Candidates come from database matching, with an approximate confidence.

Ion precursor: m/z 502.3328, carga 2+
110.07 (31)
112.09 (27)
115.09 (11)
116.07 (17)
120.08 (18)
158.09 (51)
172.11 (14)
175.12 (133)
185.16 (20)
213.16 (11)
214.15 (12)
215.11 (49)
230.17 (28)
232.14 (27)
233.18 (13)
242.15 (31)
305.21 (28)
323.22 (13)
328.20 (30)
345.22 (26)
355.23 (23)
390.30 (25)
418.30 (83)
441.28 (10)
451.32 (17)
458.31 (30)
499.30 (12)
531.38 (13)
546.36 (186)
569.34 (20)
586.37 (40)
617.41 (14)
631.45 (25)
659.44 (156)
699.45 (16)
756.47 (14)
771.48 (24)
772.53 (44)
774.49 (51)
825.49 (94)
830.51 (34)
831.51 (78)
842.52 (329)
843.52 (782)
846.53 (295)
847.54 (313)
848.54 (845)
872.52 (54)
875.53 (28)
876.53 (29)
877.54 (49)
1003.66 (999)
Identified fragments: y1 +R = 175.12, y2 +G = 232.14, y3 +L = 345.22, y4 +L = 458.31, y6 +AG = 586.37, b1 +(tmtpro)-L = 418.30, b3 +AG = 546.36, b4 +L = 659.44, b5 +L = 772.53, y1-17 = 158.09, y2-17 = 215.11, y3-17 = 328.20, y4-17 = 441.28, y6-17 = 569.34, a1 = 390.30, a4 = 631.45, precursor = 1003.66, imm(R-17) = 112.09, tag ion = 305.21
Proposed peptide: (tmtpro)-LAGLLGR
Confidence: weak
Next best: (tmtpro)-LAGLIGR [weak]
These differ only by I and L, which have the same mass.

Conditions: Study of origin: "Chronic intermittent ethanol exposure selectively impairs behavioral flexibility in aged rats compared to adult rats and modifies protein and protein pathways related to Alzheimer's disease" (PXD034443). The sample comes from Rattus norvegicus. Recorded for this sample: material: hippocampus; time: young adult (8 weeks old at start); tmt mix: ethanol gavage and water gavage rats; fraction: 17. Cleavage enzyme: trypsin. The mass spectrometer was Q Exactive HF.